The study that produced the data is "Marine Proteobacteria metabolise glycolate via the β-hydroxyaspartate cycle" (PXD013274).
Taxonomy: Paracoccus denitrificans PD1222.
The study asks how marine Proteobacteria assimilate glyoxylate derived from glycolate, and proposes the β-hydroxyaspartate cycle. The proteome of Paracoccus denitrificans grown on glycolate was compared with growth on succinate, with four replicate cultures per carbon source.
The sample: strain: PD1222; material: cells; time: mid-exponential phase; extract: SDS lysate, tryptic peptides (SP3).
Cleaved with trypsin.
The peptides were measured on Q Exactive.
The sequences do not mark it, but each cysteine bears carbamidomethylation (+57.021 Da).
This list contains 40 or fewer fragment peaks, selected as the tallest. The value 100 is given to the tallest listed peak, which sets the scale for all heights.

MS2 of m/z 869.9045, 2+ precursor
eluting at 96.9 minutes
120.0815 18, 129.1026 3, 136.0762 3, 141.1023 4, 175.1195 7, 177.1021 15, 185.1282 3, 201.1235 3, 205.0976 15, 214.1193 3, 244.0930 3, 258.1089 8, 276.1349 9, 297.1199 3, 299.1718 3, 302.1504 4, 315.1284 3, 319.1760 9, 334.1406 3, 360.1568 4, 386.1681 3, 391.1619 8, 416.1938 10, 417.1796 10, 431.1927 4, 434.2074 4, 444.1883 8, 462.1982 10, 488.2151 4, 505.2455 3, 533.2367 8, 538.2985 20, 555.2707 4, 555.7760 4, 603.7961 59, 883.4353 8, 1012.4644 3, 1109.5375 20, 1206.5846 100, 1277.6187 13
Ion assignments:
mz,ion
175.1195,y1
538.2985,y4
883.4353,y7
1109.5375,y9
555.2707,y9++
1206.5846,y10
603.7961,y10++
1277.6187,y11
205.0976,b2
276.1349,b3
391.1619,b4
462.1982,b5
533.2367,b6
444.1883,b5-H2O
177.1021,a2
434.2074,a5
505.2455,a6
201.1235,internal-LS
258.1089,internal-ADA
334.1406,internal-FAD
360.1568,internal-EVM
120.0815,immonium F
136.0762,immonium Y
555.7760,y9++ 13C
Suggested sequence: GFADAAPPEVMDYLSR 90%
Modified residues: none
Elemental formula: C77H115N19O25S
Mass error: -5.0 ppm
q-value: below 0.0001
Protein match: Substrate-binding region of ABC-type glycine betaine transport system (Pden_0945, A1B0L2)
Location: 265-280
Taxon: Paracoccus denitrificans
Order not fixed by the main ion series: G1-F2, P8-E9, V10-D12, Y13-S15